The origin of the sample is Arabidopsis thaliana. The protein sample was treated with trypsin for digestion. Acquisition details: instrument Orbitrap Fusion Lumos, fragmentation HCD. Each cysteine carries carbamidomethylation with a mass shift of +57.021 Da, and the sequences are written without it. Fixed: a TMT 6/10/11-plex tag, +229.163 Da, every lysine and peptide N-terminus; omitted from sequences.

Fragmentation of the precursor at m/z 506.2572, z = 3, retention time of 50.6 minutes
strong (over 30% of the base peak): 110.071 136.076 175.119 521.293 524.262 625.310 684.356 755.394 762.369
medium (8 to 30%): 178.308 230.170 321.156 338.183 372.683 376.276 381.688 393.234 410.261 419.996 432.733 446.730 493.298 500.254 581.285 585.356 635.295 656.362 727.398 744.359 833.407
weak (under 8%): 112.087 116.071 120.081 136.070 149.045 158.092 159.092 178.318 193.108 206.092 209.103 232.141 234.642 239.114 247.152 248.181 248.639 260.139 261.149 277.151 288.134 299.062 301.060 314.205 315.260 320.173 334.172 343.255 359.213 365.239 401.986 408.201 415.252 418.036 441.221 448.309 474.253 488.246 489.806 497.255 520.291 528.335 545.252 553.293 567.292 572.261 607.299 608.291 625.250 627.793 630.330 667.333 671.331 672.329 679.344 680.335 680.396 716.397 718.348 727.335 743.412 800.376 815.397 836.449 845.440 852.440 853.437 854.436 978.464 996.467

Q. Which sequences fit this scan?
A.
  YQYAHTWYR (99%)

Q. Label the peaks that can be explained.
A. 175.119 = y1 +R | 338.183 = y2 +Y | 524.262 = y3 +W | 625.310 = y4 +T | 762.369 = y5 +H | 381.688 = y5^2+ | 833.407 = y6 +A | 996.467 = y7 +Y | 393.234 = b1 +Y | 521.293 = b2 +Q | 684.356 = b3 +Y | 755.394 = b4 +A | 446.730 = b5^2+ +H | 497.255 = b6^2+ +T | 158.092 = y1-NH3 | 320.173 = y2-H2O | 321.156 = y2-NH3 | 607.299 = y4-H2O | 744.359 = y5-H2O | 372.683 = y5-H2O^2+ | 815.397 = y6-H2O | 408.201 = y6-H2O^2+ | 978.464 = y7-H2O | 667.333 = b3-NH3 | 488.246 = b6-H2O^2+ | 581.285 = b7-H2O^2+ | 365.239 = a1 | 493.298 = a2 | 656.362 = a3 | 727.398 = a4 | 500.254 = precursor-H2O^3+ | 209.103 = internal-AH | 239.114 = internal-HT | 260.139 = internal-TW-CO | 288.134 = internal-TW | 110.071 = immonium H | 112.087 = immonium R-NH3 | 136.076 = immonium Y | 159.092 = immonium W | 230.170 = cleaved tag